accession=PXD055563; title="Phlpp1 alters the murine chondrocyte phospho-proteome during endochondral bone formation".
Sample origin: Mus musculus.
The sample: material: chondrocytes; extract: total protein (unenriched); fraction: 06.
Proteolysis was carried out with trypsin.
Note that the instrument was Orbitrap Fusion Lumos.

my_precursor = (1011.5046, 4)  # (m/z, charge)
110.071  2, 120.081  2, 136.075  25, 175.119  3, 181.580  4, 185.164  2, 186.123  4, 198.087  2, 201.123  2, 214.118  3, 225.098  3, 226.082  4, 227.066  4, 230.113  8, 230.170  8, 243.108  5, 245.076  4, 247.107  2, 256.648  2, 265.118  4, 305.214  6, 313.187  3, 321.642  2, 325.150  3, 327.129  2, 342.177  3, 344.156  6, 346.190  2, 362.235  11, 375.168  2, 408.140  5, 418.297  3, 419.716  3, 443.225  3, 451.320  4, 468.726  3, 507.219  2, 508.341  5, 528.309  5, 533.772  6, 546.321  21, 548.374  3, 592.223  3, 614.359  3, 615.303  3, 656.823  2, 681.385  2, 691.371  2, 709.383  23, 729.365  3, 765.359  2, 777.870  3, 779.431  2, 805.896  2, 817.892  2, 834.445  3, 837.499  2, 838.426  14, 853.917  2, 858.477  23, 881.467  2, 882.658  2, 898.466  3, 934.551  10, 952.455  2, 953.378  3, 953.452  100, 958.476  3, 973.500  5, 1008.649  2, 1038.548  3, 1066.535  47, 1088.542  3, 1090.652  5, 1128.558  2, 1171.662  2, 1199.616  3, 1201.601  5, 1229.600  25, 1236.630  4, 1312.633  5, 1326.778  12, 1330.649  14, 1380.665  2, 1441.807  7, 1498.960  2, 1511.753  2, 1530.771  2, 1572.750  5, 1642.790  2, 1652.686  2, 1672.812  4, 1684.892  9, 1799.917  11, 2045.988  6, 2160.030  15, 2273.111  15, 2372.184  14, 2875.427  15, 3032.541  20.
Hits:
* [TMTpro]-GPSYEDLYTQNVVINMDDQDDVHRPSLEGK[TMTpro] | 0.99
Molecular formula: C162[13C]14H274N42[15N]4O60S
Error: +0.4 ppm
Bonds covered: 23 of 29
Organism: Mus musculus
Fragment assignments: b6 = 953.452, b7 = 1066.535, b8 = 1229.600, imm(Y) = 136.075, b4 = 709.383, b3 = 546.321, y17 = 2273.111, y16 = 2160.030, b9 = 1330.649, b5 = 838.426, y18 = 2372.184, y9 = 1326.778, y13 = 1799.917, b1 = 362.235, y6 = 934.551, y12 = 1684.892, int. TQ = 230.113, y10 = 1441.807, y15 = 2045.988, int. TQN = 344.156, cleaved tag = 305.214, b11 = 1572.750, b9-H2O = 1312.633, b3-H2O = 528.309, y2 = 508.341, y7 = 1090.652, int. YED = 408.140, int. QN = 243.108, a8 = 1201.601, int. YT = 265.118, y1 = 451.320, int. ED-H2O = 227.066, int. NV-CO = 186.123, int. ED = 245.076, int. QNV = 342.177, int. TQNV = 443.225, y8²⁺ = 614.359, int. PSYED = 592.223, int. NV = 214.118, a7 = 1038.548, int. NVV = 313.187, int. YT-H2O = 247.107, int. SL = 201.123, a4 = 681.385, b4-H2O = 691.371, y5 = 837.499, int. YTQN = 507.219, imm(H) = 110.071